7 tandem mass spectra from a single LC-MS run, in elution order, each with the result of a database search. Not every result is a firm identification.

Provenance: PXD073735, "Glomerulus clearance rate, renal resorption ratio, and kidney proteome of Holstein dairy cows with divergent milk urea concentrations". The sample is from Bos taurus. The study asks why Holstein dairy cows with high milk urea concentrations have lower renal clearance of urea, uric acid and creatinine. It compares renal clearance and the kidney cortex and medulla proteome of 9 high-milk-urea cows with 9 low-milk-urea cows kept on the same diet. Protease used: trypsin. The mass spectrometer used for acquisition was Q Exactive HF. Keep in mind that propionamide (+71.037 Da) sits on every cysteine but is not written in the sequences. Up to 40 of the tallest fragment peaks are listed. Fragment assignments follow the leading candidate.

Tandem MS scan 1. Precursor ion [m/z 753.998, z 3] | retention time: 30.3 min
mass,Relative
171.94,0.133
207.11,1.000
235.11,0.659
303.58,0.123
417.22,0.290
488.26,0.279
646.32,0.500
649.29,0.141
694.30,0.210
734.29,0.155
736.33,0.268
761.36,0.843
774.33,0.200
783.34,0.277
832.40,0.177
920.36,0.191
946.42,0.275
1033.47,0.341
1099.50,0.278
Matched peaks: {"417.22": "y5", "488.26": "y6", "646.32": "y8", "761.36": "y9", "832.40": "y10", "946.42": "y12", "1033.47": "y13", "783.34": "y19 2+", "235.11": "b2", "694.30": "b7", "774.33": "y19-H2O 2+", "207.11": "a2"}
ID: AYSGSDLPSSSSSSGGAN[Deamidated]GTAGGGAR at M+1
Confidence in the match: probable, 90%
Chemical formula: C88H139N29O41; Explained intensity: 80%; Source protein: E3 ubiquitin-protein ligase ZNRF2 (ZNRF2, A5PKM1); Taxon: Bos taurus; Observed mass: 2258.972 Da (M+1 peak)

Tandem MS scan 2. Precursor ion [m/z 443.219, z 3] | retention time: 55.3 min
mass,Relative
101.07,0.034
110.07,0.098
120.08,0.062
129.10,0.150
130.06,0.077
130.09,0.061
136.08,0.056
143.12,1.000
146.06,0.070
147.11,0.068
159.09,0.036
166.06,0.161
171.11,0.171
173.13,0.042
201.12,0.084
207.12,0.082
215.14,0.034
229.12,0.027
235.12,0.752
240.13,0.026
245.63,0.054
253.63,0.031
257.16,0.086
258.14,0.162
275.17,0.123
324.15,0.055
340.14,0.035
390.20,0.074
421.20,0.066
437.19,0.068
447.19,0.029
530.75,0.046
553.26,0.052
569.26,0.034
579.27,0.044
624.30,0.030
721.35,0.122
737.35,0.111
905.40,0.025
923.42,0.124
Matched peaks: {"147.11": "y1", "275.17": "y2", "390.20": "y3", "553.26": "y4", "624.30": "y5", "721.35": "y6", "923.42": "y7", "530.75": "y8 2+", "579.27": "y9 2+", "171.11": "b2", "129.10": "y1-H2O", "130.09": "y1-NH3", "257.16": "y2-H2O", "258.14": "y2-NH3", "143.12": "a2", "207.12": "internal PH-CO", "235.12": "internal PH", "340.14": "internal HW[Oxidation]", "437.19": "internal PHW[Oxidation]", "447.19": "internal PAYD", "101.07": "immonium Q", "110.07": "immonium H", "136.08": "immonium Y", "159.09": "immonium W"}
ID: GLPHW[Oxidation]PAYDQK
Confidence in the match: likely, 65%
Next best: GLPHWP[Oxidation]AYDQK - unlikely, 5%; other - unlikely, 30%
Observed mass: 1326.635 Da

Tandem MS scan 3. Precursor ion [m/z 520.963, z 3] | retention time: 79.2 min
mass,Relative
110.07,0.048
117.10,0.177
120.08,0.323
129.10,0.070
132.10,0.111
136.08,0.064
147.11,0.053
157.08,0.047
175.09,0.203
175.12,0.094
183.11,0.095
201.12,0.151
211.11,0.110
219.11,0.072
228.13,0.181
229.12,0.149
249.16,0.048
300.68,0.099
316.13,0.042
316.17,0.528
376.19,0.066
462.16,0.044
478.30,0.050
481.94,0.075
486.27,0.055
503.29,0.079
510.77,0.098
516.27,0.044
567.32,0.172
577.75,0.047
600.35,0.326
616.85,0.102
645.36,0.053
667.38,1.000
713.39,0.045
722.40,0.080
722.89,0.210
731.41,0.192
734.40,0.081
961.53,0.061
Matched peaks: {"175.12": "y1", "503.29": "y5", "600.35": "y6", "300.68": "y6 2+", "376.19": "y7 2+", "510.77": "y10 2+", "567.32": "y11 2+", "616.85": "y12 2+", "667.38": "y13 2+", "731.41": "y14 2+", "228.13": "b2", "961.53": "b9", "486.27": "y5-NH3", "722.40": "y14-H2O 2+", "722.89": "y14-NH3 2+", "211.11": "b2-NH3", "183.11": "internal TV-H2O", "201.12": "internal TV"}
ID: VQTVLGLVEPGTLGR with a sodium ion in place of a proton (+21.982 Da); the site is not settled
Confidence in the match: probable, 90%
Source protein: N-acetyltaurine hydrolase (PTER, A6QLJ8); Taxon: Bos taurus; Observed mass: 1559.867 Da

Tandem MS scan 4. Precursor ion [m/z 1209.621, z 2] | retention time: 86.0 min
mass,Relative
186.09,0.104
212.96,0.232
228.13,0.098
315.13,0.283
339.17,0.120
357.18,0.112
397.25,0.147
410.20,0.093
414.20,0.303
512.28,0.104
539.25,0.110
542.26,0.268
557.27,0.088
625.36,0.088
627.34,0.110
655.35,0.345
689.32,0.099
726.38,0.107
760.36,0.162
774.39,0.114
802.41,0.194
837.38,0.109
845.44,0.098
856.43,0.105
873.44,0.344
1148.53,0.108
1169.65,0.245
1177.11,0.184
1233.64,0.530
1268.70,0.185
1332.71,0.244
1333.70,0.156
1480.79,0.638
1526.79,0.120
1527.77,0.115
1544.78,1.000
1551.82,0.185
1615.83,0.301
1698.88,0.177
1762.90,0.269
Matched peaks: {"397.25": "y3", "512.28": "y4", "625.36": "y5", "1233.64": "y10", "1332.71": "y11", "1544.78": "y13", "1615.83": "y14", "1762.90": "y15", "186.09": "b3", "315.13": "b4", "414.20": "b5", "542.26": "b6", "655.35": "b7", "802.41": "b8", "873.44": "b9", "1268.70": "y11-CH4SO", "1480.79": "y13-CH4SO", "1526.79": "y13-H2O", "1527.77": "y13-NH3", "1551.82": "y14-CH4SO", "856.43": "b9-NH3", "627.34": "a7", "1177.11": "precursor-CH4SO 2+", "228.13": "internal VQ"}
ID: GGAEVQIFAPDVPQM[Oxidation]HVIDHIK at M+1
Confidence in the match: probable, 95%
Chemical formula: C108H169N29O32S; Explained intensity: 75%; Observed mass: 2417.227 Da (M+1 peak)

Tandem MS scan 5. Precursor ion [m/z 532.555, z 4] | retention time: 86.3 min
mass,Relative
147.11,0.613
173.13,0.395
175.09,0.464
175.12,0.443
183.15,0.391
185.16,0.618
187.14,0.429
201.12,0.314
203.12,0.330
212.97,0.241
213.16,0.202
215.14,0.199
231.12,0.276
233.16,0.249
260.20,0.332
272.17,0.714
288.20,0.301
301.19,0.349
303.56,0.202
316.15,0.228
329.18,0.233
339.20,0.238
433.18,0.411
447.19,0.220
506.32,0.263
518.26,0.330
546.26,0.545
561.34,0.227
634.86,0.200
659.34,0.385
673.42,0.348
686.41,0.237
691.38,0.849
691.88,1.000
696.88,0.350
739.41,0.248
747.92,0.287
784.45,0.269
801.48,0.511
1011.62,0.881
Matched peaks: {"147.11": "y1", "260.20": "y2", "673.42": "y6", "801.48": "y7", "1011.62": "y9", "506.32": "y9 2+", "231.12": "b2", "433.18": "b4", "546.26": "b5", "659.34": "b6", "215.14": "y4-NH3 2+", "784.45": "y7-NH3", "561.34": "y10-H2O 2+", "203.12": "a2", "518.26": "a5", "316.15": "internal SDL", "329.18": "internal IASG", "339.20": "internal IQP"}
ID: MVSDLIASGIQPLQNLSVLK at M+1
Confidence in the match: probable, 90%
Chemical formula: C94H164N24O29S; Explained intensity: 43%; Source protein: Maleylacetoacetate isomerase (GSTZ1, A0AAA9TXU3); Taxon: Bos taurus; Observed mass: 2126.191 Da (M+1 peak)

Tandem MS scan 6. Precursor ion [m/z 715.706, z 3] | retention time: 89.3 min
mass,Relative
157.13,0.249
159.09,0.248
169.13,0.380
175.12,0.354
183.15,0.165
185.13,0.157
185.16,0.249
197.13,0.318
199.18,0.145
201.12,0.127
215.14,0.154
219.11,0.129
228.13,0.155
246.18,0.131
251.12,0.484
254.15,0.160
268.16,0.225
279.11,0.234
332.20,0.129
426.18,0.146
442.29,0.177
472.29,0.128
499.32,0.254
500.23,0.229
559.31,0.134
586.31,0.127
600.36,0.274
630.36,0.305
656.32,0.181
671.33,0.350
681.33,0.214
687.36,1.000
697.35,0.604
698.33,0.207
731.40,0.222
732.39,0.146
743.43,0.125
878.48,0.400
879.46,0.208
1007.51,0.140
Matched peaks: {"246.18": "y2", "442.29": "y4", "499.32": "y5", "600.36": "y6", "731.40": "y7", "878.48": "y8", "1007.51": "y9", "279.11": "b2", "426.18": "b3", "681.33": "b6", "251.12": "a2", "254.15": "internal GPV", "268.16": "internal APV"}
ID: MFFALAPVASTEFMTGPVVK at M+2
Confidence in the match: confident, 99%
Chemical formula: C101H155N21O26S2; Explained intensity: 31%; Source protein: Lipase (LIPA, A6H713); Taxon: Bos taurus; Observed mass: 2144.096 Da (M+2 peak)

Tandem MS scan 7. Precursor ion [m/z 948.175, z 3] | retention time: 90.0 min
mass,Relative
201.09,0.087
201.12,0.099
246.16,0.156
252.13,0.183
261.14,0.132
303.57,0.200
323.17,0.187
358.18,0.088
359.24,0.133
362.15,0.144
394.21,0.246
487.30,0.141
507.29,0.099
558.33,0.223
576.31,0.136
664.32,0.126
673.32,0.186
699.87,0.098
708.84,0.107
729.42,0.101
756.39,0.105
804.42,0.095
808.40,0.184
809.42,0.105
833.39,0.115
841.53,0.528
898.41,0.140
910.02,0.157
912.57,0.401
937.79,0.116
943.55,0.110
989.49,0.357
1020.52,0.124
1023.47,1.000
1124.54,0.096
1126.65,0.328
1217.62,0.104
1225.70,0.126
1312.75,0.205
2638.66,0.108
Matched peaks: {"246.16": "y2", "359.24": "y3", "487.30": "y4", "558.33": "y5", "841.53": "y8", "1126.65": "y11", "1312.75": "y13", "910.02": "y19 2+", "323.17": "b4", "1023.47": "b12", "201.09": "internal AE", "201.12": "internal LS", "252.13": "internal PGP", "394.21": "internal PPGAA", "507.29": "internal PPGAAL"}
ID: APGPEVGASGAEPPGAALSVDVAGLLAQLAR at M+1
Confidence in the match: probable, 90%
Chemical formula: C124H205N35O41; Explained intensity: 51%; Source protein: Extended synaptotagmin-2 (ESYT2, A0AAA9SS32); Taxon: Bos taurus; Observed mass: 2841.503 Da (M+1 peak)